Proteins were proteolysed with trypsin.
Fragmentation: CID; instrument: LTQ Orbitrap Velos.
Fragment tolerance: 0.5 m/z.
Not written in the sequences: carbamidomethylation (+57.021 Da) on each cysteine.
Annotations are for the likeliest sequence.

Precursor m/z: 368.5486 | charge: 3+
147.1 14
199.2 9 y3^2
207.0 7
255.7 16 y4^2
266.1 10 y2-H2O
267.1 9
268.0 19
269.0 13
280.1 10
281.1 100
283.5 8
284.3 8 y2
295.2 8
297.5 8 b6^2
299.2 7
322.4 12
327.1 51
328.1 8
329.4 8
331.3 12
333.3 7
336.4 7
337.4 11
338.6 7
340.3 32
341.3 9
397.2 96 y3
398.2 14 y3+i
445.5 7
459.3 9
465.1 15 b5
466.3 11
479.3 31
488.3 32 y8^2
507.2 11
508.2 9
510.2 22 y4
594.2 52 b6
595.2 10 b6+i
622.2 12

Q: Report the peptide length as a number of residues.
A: Residues: 10.

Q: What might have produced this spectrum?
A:
1. GAK[Label:13C(6)15N(2)]AEEILEK[Label:13C(6)15N(2)]	0.99